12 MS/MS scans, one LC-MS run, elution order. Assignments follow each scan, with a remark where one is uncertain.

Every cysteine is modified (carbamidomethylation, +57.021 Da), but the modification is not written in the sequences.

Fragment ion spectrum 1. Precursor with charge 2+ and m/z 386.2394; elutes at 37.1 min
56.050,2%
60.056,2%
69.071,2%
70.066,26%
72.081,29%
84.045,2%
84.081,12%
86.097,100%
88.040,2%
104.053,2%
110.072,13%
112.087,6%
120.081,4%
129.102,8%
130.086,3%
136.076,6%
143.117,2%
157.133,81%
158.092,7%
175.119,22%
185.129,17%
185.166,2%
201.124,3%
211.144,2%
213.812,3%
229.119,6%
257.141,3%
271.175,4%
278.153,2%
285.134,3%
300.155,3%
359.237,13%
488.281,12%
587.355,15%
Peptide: AIVEAIR
Chance of being right: 85%
Alternatives: ALVEALR (10%)
Leucine and isoleucine cannot be told apart here.
Assigned peaks (top candidate): 175.119 y1 | 359.237 y3 | 488.281 y4 | 587.355 y5 | 185.129 b2 | 158.092 y1-17 | 271.175 y2-17 | 157.133 a2 | 201.124 int VE-28 | 229.119 int VE | 300.155 int VEA | 72.081 imm. V | 84.045 imm. E-18 | 86.097 imm. L/I | 112.087 imm. R-17

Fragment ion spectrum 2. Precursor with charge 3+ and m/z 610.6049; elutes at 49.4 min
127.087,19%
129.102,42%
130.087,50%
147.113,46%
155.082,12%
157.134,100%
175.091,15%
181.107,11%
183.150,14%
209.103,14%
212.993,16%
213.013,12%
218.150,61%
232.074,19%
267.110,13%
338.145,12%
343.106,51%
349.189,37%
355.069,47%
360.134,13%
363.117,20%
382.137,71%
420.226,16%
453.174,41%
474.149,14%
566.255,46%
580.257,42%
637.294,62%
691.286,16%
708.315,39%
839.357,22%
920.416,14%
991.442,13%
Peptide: AIDEHAPDAAMQCAMAK
Chance of being right: 99%
Alternatives: none
Assigned peaks: 147.113 y1 | 218.150 y2 | 349.189 y3 | 420.226 y4 | 580.257 y5 | 708.315 y6 | 839.357 y7 | 566.255 b5 | 637.294 b6 | 920.416 b9 | 991.442 b10 | 129.102 y1-18 | 130.087 y1-17 | 691.286 y6-17 | 157.134 a2 | 181.107 int HA-28 | 209.103 int HA | 232.074 int CA | 267.110 int EH | 338.145 int EHA | 360.134 int QCA | 363.117 int CAM | 382.137 int DEH | 453.174 int DEHA

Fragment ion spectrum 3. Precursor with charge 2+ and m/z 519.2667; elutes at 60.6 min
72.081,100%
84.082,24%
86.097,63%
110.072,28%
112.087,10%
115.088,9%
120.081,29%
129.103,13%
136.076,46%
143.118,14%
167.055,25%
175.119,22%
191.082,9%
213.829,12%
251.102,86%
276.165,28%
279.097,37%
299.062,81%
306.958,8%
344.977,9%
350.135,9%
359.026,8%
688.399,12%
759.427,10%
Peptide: DYAAVLETR
Chance of being right: 99%
Alternatives: none
Assigned peaks: 175.119 y1 | 276.165 y2 | 688.399 y6 | 759.427 y7 | 279.097 b2 | 350.135 b3 | 251.102 a2 | 72.081 imm. V | 86.097 imm. L/I | 112.087 imm. R-17 | 136.076 imm. Y

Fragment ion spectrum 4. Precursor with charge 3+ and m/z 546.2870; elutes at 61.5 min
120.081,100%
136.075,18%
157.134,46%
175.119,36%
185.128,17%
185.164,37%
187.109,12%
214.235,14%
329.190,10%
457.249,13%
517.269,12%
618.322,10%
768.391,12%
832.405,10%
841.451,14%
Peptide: LALDVM(+15.99)HDGLVAGGPR
Chance of being right: 90%
Alternatives: none
Assigned peaks: 175.119 y1 | 329.190 y3 | 457.249 y5 | 841.451 y9 | 185.128 b2 | 157.134 a2

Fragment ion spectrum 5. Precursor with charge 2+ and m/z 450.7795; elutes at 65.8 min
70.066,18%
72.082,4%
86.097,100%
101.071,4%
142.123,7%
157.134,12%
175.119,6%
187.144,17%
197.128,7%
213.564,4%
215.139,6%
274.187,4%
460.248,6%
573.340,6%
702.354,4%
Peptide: LTLLADRV
Chance of being right: 99%
Alternatives: none
Assigned peaks: 274.187 y2 | 460.248 y4 | 573.340 y5 | 215.139 b2 | 197.128 b2-18 | 187.144 a2 | 72.082 imm. V | 86.097 imm. L/I

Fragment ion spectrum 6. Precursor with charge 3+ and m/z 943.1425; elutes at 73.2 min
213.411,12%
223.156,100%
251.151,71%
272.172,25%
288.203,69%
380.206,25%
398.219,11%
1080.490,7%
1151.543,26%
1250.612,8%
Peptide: HIFVQLVDDSKGHTVASASTMEADLR
Chance of being right: 60%
Alternatives: other (40%)
Assigned peaks: 288.203 y2 | 1080.490 y10 | 1151.543 y11 | 1250.612 y12 | 251.151 b2 | 398.219 b3 | 380.206 b3-18 | 223.156 a2

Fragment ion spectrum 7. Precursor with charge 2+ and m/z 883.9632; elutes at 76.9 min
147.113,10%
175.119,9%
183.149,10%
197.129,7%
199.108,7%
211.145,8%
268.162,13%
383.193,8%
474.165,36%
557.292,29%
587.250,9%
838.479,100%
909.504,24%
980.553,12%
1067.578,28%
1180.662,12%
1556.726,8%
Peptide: LPTCDLSAAPPVGALER
Chance of being right: 90%
Alternatives: none
Assigned peaks: 175.119 y1 | 838.479 y8 | 980.553 y10 | 1067.578 y11 | 1180.662 y12 | 211.145 b2 | 587.250 b5 | 183.149 a2 | 197.129 int PV | 199.108 int PT | 474.165 int PTCD

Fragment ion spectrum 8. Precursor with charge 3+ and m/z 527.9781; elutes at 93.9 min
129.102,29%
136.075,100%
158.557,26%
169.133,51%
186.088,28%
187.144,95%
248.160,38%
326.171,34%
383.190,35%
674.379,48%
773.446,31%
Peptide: TLGPVEIVVANAGITK
Chance of being right: 60%
Alternatives: other (40%)
Assigned peaks: 248.160 y2 | 674.379 y7 | 773.446 y8 | 129.102 y1-18 | 187.144 a2 | 186.088 int AN | 326.171 int PVE | 383.190 int GPVE

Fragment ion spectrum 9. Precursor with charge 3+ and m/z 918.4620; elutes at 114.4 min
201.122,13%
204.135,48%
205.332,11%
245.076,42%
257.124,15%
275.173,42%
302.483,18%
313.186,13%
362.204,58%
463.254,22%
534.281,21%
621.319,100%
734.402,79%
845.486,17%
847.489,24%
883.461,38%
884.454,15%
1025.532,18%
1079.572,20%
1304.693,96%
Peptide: LAQQSQGAVAAYLDEETMLLSATSAGK
Chance of being right: 90%
Alternatives: none
Assigned peaks: 204.135 y2 | 275.173 y3 | 362.204 y4 | 463.254 y5 | 534.281 y6 | 621.319 y7 | 734.402 y8 | 847.489 y9 | 1079.572 y11 | 313.186 b3 | 883.461 b9 | 1025.532 b11 | 201.122 int LS | 245.076 int DE | 257.124 int QQ

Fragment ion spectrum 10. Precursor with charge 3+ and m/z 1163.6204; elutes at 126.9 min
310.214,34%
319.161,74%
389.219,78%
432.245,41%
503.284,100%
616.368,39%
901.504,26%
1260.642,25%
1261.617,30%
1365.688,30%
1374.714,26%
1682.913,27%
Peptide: LFQVYKGEDATLVEVNPLVLTEEGDIIALDGK
Chance of being right: 90%
Alternatives: none
Assigned peaks: 319.161 y3 | 432.245 y4 | 503.284 y5 | 616.368 y6 | 901.504 y9 | 1260.642 y12 | 1682.913 y16 | 389.219 b3 | 1365.688 b12 | 310.214 int PLV

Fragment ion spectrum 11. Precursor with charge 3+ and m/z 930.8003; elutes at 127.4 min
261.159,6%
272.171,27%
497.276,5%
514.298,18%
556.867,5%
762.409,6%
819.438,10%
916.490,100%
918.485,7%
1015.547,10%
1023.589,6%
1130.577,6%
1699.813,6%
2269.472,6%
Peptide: LGEEGVDLFLVDSTNADVPGFTPLER
Chance of being right: 60%
Alternatives: other (40%)
Assigned peaks: 514.298 y4 | 762.409 y6 | 819.438 y7 | 916.490 y8 | 1015.547 y9 | 1130.577 y10 | 497.276 y4-17 | 1699.813 y16-18 | 261.159 int LF

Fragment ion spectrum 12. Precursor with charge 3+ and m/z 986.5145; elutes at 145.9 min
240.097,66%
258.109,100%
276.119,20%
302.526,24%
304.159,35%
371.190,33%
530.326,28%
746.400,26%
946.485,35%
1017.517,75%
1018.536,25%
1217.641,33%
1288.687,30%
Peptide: STSIPLSVTAQAEEAALASLAAESELLER
Chance of being right: 90%
Alternatives: none
Assigned peaks: 304.159 y2 | 530.326 y4 | 746.400 y6 | 946.485 y8 | 1017.517 y9 | 1217.641 y11 | 1288.687 y12 | 276.119 b3 | 258.109 b3-18 | 371.190 b4-18

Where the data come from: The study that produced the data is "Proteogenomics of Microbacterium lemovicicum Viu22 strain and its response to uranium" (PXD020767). The sample was taken from Microbacterium sp. LEw-1055. The sample: strain: Viu22. Protease used: trypsin. What were the spectra measured on? Q Exactive HF.